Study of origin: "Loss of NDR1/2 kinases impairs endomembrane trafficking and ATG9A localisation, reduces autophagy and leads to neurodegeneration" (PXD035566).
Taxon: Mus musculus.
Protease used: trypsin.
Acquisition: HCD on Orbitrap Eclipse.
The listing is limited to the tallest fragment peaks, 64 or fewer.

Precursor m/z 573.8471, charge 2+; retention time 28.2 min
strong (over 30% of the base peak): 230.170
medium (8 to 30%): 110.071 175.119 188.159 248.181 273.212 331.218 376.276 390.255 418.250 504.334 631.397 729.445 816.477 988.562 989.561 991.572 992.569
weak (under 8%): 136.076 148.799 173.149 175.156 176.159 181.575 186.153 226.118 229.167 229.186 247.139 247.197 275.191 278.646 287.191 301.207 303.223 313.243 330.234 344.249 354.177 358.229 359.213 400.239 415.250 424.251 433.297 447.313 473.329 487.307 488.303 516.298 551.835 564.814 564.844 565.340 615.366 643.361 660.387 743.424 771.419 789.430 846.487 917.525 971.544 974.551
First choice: (+229.16)-ANTPSAK(+229.16)
Assignment confidence: firm, 98%
Mods: a TMT 6/10/11-plex tag on the N-terminus and a TMT 6/10/11-plex tag on K7 | Calculated mass: 1145.6810 Da | Measured neutral mass: 1145.680 Da
Identified fragments: y(1) 376.276; y(2) 447.313; y(4) 631.397; y(6) 846.487; b(1) 301.207; b(2) 415.250; b(3) 516.298; b(6) 771.419; a(1) 273.212; a(3) 488.303; a(6) 743.424; parent-H2O^2 564.844; parent-NH3^2 565.340; intact tag 230.170